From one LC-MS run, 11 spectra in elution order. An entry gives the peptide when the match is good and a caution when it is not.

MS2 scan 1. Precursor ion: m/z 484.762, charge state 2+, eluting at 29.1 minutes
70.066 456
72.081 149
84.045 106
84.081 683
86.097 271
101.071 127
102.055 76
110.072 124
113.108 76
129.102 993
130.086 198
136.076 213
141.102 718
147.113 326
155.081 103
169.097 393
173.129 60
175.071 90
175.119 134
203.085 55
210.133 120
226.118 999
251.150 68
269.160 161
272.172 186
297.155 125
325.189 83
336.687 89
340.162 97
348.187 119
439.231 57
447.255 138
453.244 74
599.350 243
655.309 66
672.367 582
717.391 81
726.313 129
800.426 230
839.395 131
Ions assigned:
| m/z | ion |
|---|---|
| 147.113 | y(1) +K |
| 348.187 | y(3) +NS |
| 447.255 | y(4) +V |
| 672.367 | y(6) +PQ |
| 336.687 | y(6)++ |
| 800.426 | y(8) +GA |
| 169.097 | b(2) +(+26.02)-AA |
| 226.118 | b(3) +G |
| 297.155 | b(4) +A |
| 129.102 | y(1)-H2O |
| 130.086 | y(1)-NH3 |
| 141.102 | a(2) |
| 269.160 | a(4) |
| 325.189 | internal PQV |
| 439.231 | internal PQVN |
| 70.066 | imm. P |
| 72.081 | imm. V |
| 84.045 | imm. Q-NH3 |
| 84.081 | imm. K-NH3 |
| 101.071 | imm. Q |
Candidate: (+26.02)-AAGAPQVNSK
ID confidence: good, 85%
Runners-up: none

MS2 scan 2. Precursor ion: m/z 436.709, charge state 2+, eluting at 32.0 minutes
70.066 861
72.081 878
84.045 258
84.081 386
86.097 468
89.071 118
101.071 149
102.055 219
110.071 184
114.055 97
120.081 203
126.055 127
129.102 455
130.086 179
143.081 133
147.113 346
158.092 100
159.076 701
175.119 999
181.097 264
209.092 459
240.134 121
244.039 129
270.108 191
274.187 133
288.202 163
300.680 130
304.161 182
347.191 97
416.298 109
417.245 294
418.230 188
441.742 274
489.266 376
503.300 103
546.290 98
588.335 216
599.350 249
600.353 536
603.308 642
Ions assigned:
| m/z | ion |
|---|---|
| 175.119 | y(1) +R |
| 304.161 | y(2) +E |
| 417.245 | y(3) +L |
| 546.290 | y(4) +E |
| 603.308 | y(5) +G |
| 270.108 | b(2) +(+26.02)-DQ |
| 158.092 | y(1)-NH3 |
| 114.055 | a(1) |
| 84.045 | imm. E-H2O |
| 86.097 | imm. L/I |
| 101.071 | imm. Q |
| 102.055 | imm. E |
Candidate: (+26.02)-DQGELER
ID confidence: good, 85%
Runners-up: none

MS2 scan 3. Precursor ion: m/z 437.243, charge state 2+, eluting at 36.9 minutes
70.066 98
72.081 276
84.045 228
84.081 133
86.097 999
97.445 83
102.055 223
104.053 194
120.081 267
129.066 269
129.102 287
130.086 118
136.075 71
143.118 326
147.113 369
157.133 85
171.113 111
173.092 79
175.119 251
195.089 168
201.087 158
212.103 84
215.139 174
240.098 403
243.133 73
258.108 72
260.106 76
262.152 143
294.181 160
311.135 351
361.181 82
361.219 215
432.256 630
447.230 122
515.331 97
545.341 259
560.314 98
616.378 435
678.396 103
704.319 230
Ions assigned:
| m/z | ion |
|---|---|
| 175.119 | y(1) +R |
| 262.152 | y(2) +S |
| 361.219 | y(3) +V |
| 432.256 | y(4) +A |
| 545.341 | y(5) +L |
| 616.378 | y(6) +A |
| 258.108 | b(2) +EQ |
| 240.098 | b(2)-H2O |
| 311.135 | b(3)-H2O |
| 102.055 | a(1) |
| 143.118 | internal AV-CO |
| 171.113 | internal AV |
| 72.081 | imm. V |
| 84.045 | imm. E-H2O |
| 86.097 | imm. L/I |
Candidate: EQALAVSR
ID confidence: good, 90%
Runners-up: none

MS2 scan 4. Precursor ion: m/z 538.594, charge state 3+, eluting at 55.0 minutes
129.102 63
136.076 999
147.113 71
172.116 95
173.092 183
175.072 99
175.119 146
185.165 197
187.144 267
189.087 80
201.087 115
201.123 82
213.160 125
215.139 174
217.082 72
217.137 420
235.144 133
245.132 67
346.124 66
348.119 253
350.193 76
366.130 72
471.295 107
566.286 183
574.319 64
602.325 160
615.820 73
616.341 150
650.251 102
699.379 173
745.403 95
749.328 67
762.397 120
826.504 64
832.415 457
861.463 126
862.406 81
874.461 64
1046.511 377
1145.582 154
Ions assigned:
| m/z | ion |
|---|---|
| 147.113 | y(1) +K |
| 245.132 | y(4)++ +MPN |
| 602.325 | y(5) +I |
| 862.406 | y(7) +ME |
| 129.102 | y(1)-H2O |
Candidate: ILEEHEMEIMPNK at M+1
ID confidence: tentative, 55%
Runners-up: none

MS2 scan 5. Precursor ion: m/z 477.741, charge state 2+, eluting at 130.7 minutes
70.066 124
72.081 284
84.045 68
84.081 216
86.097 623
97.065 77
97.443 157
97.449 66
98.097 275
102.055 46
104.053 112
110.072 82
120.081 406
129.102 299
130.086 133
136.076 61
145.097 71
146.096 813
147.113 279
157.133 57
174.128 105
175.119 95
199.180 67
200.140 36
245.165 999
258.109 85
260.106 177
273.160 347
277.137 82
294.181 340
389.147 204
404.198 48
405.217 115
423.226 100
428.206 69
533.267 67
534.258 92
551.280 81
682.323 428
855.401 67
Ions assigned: none
Candidate: unknown

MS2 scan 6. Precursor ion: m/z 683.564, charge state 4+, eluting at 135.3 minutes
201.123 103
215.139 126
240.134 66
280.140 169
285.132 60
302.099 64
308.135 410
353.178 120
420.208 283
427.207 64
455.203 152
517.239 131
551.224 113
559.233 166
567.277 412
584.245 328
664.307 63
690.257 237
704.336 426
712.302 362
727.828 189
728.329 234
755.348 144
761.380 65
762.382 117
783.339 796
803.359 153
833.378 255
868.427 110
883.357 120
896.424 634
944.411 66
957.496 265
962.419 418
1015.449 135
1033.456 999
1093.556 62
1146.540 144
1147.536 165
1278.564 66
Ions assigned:
| m/z | ion |
|---|---|
| 420.208 | y(4) |
| 567.277 | y(5) +F |
| 704.336 | y(6) +H |
| 833.378 | y(7) +E |
| 962.419 | y(8) +E |
| 1033.456 | y(9) +A |
| 1146.540 | y(10) +I |
| 308.135 | b(3) +(+26.02)-SGH |
| 455.203 | b(4) +F |
| 584.245 | b(5) +E |
| 712.302 | b(6) +Q |
| 783.339 | b(7) +A |
| 896.424 | b(8) +I |
| 727.828 | b(13)++ |
| 944.411 | y(8)-H2O |
| 1015.449 | y(9)-H2O |
| 280.140 | a(3) |
| 427.207 | a(4) |
| 755.348 | a(7) |
| 868.427 | a(8) |
| 285.132 | internal HF |
| 302.099 | internal GED |
| 728.329 | b(13)++ M+1 |
| 1147.536 | y(10) M+1 |
Candidate: (+26.02)-SGHFEQAIKEGEDMIAEEHFGSEK
ID confidence: good, 90%
Runners-up: none

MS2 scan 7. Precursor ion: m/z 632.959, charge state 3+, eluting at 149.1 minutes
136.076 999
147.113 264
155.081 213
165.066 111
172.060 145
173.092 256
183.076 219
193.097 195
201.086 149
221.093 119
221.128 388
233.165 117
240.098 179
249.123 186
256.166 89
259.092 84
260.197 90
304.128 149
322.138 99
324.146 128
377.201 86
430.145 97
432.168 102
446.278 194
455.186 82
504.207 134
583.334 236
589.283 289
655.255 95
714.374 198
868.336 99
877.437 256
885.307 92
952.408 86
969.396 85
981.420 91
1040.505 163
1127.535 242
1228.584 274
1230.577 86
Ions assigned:
| m/z | ion |
|---|---|
| 147.113 | y(1) +K |
| 877.437 | y(6) |
| 1040.505 | y(7) +Y |
| 1127.535 | y(8) +S |
| 1228.584 | y(9) +T |
| 201.086 | b(2) +(+42.01)-AS |
| 183.076 | b(2)-H2O |
| 240.098 | b(3)-H2O |
| 504.207 | b(5)-H2O |
| 173.092 | a(2) |
| 193.097 | internal GY-CO |
| 221.093 | internal GY |
| 221.128 | internal TF-CO |
| 249.123 | internal TF |
| 304.128 | internal GYT-H2O |
| 322.138 | internal GYT |
| 136.076 | imm. Y |
Candidate: (+42.01)-ASGYTFTSYWMQWVK
ID confidence: speculative, 35%
Runners-up: none

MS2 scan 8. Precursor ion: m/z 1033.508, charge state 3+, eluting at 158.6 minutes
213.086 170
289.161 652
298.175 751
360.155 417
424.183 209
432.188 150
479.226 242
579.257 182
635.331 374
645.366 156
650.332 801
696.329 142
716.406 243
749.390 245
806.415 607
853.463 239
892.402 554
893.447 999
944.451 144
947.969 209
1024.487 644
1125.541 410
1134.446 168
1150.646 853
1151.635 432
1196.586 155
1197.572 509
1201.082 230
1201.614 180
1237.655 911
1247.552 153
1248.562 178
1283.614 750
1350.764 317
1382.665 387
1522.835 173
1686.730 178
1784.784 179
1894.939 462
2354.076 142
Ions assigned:
| m/z | ion |
|---|---|
| 645.366 | y(6) |
| 716.406 | y(7) +A |
| 853.463 | y(8) +H |
| 1150.646 | y(11) +PSL |
| 1237.655 | y(12) +S |
| 1350.764 | y(13) +I |
| 1522.835 | y(15) +TA |
| 1894.939 | y(18) +PC(+57.02)D |
| 947.969 | y(18)++ |
| 1201.082 | y(22)++ |
| 696.329 | b(7) |
| 298.175 | internal ISP |
| 360.155 | internal FPD |
Candidate: VTGSFGFPDFFPC(+57.02)DTAISPSLHAAAQISR at M+2
ID confidence: good, 90%
Runners-up: none

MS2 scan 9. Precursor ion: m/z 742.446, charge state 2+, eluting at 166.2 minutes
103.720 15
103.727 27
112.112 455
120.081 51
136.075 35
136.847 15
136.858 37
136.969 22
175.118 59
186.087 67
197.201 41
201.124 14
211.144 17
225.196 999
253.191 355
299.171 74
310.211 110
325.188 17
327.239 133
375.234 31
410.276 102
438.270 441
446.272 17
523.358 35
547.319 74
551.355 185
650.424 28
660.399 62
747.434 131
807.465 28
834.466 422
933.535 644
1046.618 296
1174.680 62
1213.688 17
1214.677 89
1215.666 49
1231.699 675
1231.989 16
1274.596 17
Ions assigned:
| m/z | ion |
|---|---|
| 175.118 | y(1) +R |
| 375.234 | y(3) +SL |
| 446.272 | y(4) +A |
| 547.319 | y(5) +T |
| 660.399 | y(6) +I |
| 747.434 | y(7) +S |
| 834.466 | y(8) +S |
| 933.535 | y(9) +V |
| 1046.618 | y(10) +I |
| 1174.680 | y(11) +Q |
| 1231.699 | y(12) +G |
| 253.191 | b(2) +(+26.02)-LI |
| 310.211 | b(3) +G |
| 438.270 | b(4) +Q |
| 551.355 | b(5) +I |
| 650.424 | b(6) +V |
| 1213.688 | y(12)-H2O |
| 1214.677 | y(12)-NH3 |
| 807.465 | b(8)-NH3 |
| 112.112 | a(1) |
| 225.196 | a(2) |
| 410.276 | a(4) |
| 523.358 | a(5) |
| 186.087 | internal GQ |
| 201.124 | internal SI |
| 299.171 | internal IGQ |
Candidate: (+26.02)-LIGQIVSSITASLR
ID confidence: fair, 75%
Runners-up: none

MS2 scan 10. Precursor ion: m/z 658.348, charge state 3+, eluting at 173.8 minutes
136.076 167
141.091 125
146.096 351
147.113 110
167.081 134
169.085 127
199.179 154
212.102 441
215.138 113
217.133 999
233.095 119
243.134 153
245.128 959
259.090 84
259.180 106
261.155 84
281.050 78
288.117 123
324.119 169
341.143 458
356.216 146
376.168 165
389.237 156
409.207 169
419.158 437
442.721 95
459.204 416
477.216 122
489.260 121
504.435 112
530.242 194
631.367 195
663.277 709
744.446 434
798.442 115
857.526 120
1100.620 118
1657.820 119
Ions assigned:
| m/z | ion |
|---|---|
| 147.113 | y(1) +K |
| 389.237 | y(3) +LE |
| 631.367 | y(5) +EL |
| 744.446 | y(6) +I |
| 857.526 | y(7) +L |
| 1100.620 | y(9) +NE |
| 245.128 | b(2) +(+26.02)-AF |
| 376.168 | b(3) +M |
| 477.216 | b(4) +T |
| 663.277 | b(6) +AD |
| 459.204 | b(4)-H2O |
| 530.242 | b(5)-H2O |
| 217.133 | a(2) |
| 212.102 | internal PN |
| 215.138 | internal EL-CO |
| 233.095 | internal MT |
| 243.134 | internal EL |
| 288.117 | internal TAD |
| 341.143 | internal PNE |
| 356.216 | internal ELI |
| 419.158 | internal MTAD |
Candidate: (+26.02)-AFMTADLPNELIELLEK
ID confidence: good, 90%
Runners-up: none

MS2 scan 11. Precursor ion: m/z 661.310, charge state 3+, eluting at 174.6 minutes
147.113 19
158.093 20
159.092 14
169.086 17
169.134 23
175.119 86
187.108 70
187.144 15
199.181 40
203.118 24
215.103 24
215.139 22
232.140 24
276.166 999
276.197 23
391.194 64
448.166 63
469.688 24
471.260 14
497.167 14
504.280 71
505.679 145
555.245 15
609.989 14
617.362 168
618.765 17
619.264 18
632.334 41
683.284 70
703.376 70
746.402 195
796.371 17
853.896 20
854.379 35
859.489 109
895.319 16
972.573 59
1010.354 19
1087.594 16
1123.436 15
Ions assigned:
| m/z | ion |
|---|---|
| 175.119 | y(1) +R |
| 276.166 | y(2) +T |
| 391.194 | y(3) +D |
| 504.280 | y(4) +I |
| 617.362 | y(5) +L |
| 746.402 | y(6) +E |
| 859.489 | y(7) +L |
| 972.573 | y(8) +L |
| 1087.594 | y(9) +D |
| 895.319 | b(8) |
| 1010.354 | b(9) +D |
| 1123.436 | b(10) +L |
| 158.093 | y(1)-NH3 |
| 159.092 | imm. W |
Candidate: DGLNEAWADLLELIDTR, carrying a calcium ion in place of two protons (+37.947 Da) at an undetermined site
ID confidence: good, 90%
Runners-up: none

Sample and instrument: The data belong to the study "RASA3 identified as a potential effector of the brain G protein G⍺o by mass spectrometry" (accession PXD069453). The sample was prepared from Mus musculus. Conditions of this sample: material: whole brain lysate immunoprecipitate; treatment: control IgG IP; extract: gel plug in-gel tryptic digest. Proteolysis: trypsin. The peptide ions were fragmented by HCD; the mass spectrometer was Q Exactive Plus.